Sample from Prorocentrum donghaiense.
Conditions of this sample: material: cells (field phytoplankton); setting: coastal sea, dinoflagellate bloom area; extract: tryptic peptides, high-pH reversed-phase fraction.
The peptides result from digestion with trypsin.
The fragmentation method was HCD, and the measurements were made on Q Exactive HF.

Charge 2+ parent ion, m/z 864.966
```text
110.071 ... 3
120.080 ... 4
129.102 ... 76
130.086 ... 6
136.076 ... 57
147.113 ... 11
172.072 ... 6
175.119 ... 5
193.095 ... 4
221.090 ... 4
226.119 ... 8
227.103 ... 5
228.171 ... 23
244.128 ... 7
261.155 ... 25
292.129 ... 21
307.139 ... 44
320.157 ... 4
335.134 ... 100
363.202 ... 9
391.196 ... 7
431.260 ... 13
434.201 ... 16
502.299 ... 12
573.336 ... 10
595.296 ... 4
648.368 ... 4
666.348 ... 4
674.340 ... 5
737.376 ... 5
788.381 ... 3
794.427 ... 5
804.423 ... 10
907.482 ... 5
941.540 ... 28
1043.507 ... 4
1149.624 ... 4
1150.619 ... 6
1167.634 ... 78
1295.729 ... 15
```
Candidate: (carb)-AGYVKPEPTGLAAGLNK (prob. 90%)
Chemical formula: C77H125N21O24; Stretches of unproven order: A1-G2, P6-E7, P8-G10, G14-L15
Fragment matches: 335.134 b3; 1167.634 y12; 129.102 y1-H2O; 136.076 imm. Y; 307.139 a3; 941.540 y10; 261.155 y2; 228.171 VK internal; 434.201 b4; 1295.729 y13; 431.260 y4; 502.299 y5; 147.113 y1; 573.336 y6; 244.128 y2-NH3; 130.086 y1-NH3; 1150.619 y12-H2O iso1; 172.072 b2; 227.103 PE internal; 1149.624 y12-H2O; 648.368 y13^2+; 1043.507 b10; 221.090 GY internal; 193.095 GY-CO internal; 320.157 GYV internal